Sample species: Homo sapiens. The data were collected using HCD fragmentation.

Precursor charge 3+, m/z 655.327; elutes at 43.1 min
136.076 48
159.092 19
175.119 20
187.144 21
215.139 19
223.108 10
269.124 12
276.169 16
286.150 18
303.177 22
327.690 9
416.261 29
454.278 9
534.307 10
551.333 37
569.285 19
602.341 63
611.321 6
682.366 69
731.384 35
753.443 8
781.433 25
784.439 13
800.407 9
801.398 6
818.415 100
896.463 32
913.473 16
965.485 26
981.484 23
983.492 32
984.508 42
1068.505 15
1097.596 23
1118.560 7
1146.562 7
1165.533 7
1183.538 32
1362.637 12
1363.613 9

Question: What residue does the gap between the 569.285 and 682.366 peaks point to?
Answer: The residue mass of leucine or isoleucine (L/I) is 113.084, which matches the gap of 113.081.

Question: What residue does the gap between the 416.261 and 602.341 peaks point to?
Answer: The step is 186.080; tryptophan (W) has residue mass 186.079 and matches it.

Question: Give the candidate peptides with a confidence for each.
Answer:
- ERPWLVDSYSEWLQR [0.99]

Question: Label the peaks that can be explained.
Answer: 818.415 (y6) | 682.366 (b5) | 602.341 (y4) | 136.076 (Imm-Y) | 731.384 (y5) | 896.463 (b7) | 1183.538 (y9) | 983.492 (b8) | 416.261 (y3) | 965.485 (b8-H2O) | 781.433 (b6) | 981.484 (y7) | 303.177 (y2) | 175.119 (y1) | 159.092 (Imm-W) | 569.285 (b4) | 286.150 (b2) | 1068.505 (y8) | 1362.637 (b11) | 269.124 (b2-NH3) | 800.407 (y6-H2O) | 753.443 (a6) | 1118.560 (a9) | 1165.533 (y9-H2O) | 1146.562 (b9) | 801.398 (y6-NH3) | 611.321 (PWLVD internal)